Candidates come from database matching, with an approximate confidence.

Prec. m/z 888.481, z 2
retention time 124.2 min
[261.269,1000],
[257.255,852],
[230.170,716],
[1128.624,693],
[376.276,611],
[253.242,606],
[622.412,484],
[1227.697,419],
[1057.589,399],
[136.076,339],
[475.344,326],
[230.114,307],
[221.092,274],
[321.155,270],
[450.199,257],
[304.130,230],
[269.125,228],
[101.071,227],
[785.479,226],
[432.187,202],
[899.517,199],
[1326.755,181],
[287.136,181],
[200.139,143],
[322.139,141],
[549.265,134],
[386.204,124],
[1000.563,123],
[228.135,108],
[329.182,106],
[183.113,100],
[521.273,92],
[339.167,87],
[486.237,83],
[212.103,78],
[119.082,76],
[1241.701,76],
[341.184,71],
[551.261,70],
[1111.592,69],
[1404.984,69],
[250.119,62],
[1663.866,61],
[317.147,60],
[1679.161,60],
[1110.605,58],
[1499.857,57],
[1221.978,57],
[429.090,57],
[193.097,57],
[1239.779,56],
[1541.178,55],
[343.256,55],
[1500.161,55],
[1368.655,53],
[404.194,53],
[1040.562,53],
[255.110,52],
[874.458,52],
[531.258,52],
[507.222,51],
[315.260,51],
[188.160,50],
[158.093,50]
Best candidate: YGTQVVAGTNYFVK[TMT6plex] [firm]
Modified residues: a TMT 6/10/11-plex tag on K14
Chemical formula: C80[13C]4H127N18[15N]O23
Explained intensity: 64%
Residues whose order the peaks leave open: Y1-G2
Marked peaks:
| m/z | ion |
|---|---|
| 376.276 | y1 |
| 475.344 | y2 |
| 622.412 | y3 |
| 785.479 | y4 |
| 899.517 | y5 |
| 1000.563 | y6 |
| 1057.589 | y7 |
| 1128.624 | y8 |
| 1227.697 | y9 |
| 1326.755 | y10 |
| 221.092 | b2 |
| 322.139 | b3 |
| 450.199 | b4 |
| 549.265 | b5 |
| 1040.562 | y7-NH3 |
| 1110.605 | y8-H2O |
| 1111.592 | y8-NH3 |
| 304.130 | b3-H2O |
| 432.187 | b4-H2O |
| 531.258 | b5-H2O |
| 193.097 | a2 |
| 521.273 | a5 |
| 200.139 | internal QV-CO |
| 212.103 | internal TQ-H2O |
| 228.135 | internal QV |
| 230.114 | internal TQ |
| 269.125 | internal GTQ-H2O |
| 287.136 | internal GTQ |
| 329.182 | internal TQV |
| 386.204 | internal GTQV |
| 101.071 | imm. Q |
| 136.076 | imm. Y |
| 230.170 | cleaved tag |

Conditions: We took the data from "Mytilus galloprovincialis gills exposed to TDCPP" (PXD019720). Species: Mytilus galloprovincialis. Recorded for this sample: run type: fraction series; material: gills; mixed conditions: control, solvent control (acetone) and TDCPP 10 µg/L at 7 and 28 days; extract: high pH reversed-phase peptide fraction; fraction: fraction 4. Digestion was done with trypsin. Spectra were acquired on LTQ Orbitrap Elite.